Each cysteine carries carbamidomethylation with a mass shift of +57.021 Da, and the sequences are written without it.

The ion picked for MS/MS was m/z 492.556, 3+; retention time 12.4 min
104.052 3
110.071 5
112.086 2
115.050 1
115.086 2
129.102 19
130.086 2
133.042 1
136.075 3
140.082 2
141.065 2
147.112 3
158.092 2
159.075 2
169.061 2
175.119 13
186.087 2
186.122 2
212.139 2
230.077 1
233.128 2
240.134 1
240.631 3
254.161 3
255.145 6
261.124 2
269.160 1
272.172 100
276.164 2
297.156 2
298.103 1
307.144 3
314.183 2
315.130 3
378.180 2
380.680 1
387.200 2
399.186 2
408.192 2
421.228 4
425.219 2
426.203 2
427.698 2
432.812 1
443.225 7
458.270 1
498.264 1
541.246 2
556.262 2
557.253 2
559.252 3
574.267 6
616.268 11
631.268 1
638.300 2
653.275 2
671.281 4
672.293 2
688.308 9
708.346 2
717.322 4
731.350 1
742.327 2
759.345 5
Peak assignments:
| m/z | ion |
|---|---|
| 175.119 | y1 +R |
| 272.172 | y2 +P |
| 387.200 | y3 +D |
| 559.252 | y5 +GD |
| 616.268 | y6 +G |
| 717.322 | y7 +T |
| 186.122 | b2 +KG |
| 314.183 | b3 +Q |
| 443.225 | b4 +E |
| 574.267 | b5 +M |
| 688.308 | b6 +N |
| 759.345 | b7 +A |
| 158.092 | y1-NH3 |
| 254.161 | y2-H2O |
| 255.145 | y2-NH3 |
| 297.156 | b3-NH3 |
| 425.219 | b4-H2O |
| 426.203 | b4-NH3 |
| 671.281 | b6-NH3 |
| 742.327 | b7-NH3 |
| 731.350 | a7 |
| 115.050 | GG internal |
| 141.065 | TG-H2O internal |
| 159.075 | TG internal |
| 186.087 | GQ internal |
| 230.077 | GGD internal |
| 315.130 | GQE internal |
| 104.052 | immonium M |
| 112.086 | immonium R-NH3 |
Assignment: KGQEMNATGGDDPR (99%)
Chemical formula: C57H94N20O24S
Share of listed intensity explained: 70%
Bonds covered: 11 of 13
Measured neutral mass: 1474.646 Da

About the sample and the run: Conditions of this sample: run type: standard. Fragmentation mode: HCD. The peptides are synthetic standards.